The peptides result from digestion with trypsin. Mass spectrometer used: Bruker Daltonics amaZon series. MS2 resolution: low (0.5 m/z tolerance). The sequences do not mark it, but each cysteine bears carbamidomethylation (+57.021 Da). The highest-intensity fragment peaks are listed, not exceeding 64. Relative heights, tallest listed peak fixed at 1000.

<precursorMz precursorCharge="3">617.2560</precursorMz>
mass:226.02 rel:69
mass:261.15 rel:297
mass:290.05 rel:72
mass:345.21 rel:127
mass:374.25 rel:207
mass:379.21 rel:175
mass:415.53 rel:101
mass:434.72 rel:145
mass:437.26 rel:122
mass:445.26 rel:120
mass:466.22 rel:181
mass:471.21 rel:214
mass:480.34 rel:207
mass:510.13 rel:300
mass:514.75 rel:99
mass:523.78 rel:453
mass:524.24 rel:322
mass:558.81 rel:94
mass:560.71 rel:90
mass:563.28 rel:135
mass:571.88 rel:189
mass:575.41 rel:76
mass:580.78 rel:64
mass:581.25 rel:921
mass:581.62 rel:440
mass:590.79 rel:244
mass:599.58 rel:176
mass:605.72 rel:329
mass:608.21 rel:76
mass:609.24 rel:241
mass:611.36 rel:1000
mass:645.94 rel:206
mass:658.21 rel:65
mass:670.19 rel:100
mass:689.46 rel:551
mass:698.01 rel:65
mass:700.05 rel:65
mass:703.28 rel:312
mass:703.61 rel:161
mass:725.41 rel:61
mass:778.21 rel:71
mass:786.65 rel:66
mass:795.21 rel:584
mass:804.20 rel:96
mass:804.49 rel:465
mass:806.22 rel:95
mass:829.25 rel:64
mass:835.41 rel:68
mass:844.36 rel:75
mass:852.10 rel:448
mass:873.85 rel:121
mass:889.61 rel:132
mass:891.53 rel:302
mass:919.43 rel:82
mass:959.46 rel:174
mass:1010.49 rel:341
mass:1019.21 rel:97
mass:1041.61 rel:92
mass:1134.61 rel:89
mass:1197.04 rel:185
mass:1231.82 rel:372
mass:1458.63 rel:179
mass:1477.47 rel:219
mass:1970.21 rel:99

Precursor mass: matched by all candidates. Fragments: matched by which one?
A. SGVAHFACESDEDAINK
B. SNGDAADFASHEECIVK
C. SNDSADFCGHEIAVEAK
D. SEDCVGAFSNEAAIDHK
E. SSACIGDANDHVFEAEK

Candidate A. The b and y ion matches total 22 for A, 5 for B, 2 for C, 2 for D and 1 for E.

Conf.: 0.99
Fragment ions:
parent-H2O+++	611.36
b11++	581.25
b15++ or y14-H2O++	795.21
y6	689.46
y7	804.49
b10++	523.78
b16++	852.10
b13++	703.28
y8	891.53
y2	261.15
y10++	590.79
b9-H2O++	471.21
y3	374.25
b9++	480.34
b12++	645.94
b14-H2O	1458.63
b9	959.46
y6++	345.21
y8-H2O++	437.26
y4	445.26
b8++	415.53
b10-H2O++	514.75
y14++	804.20
y12++	700.05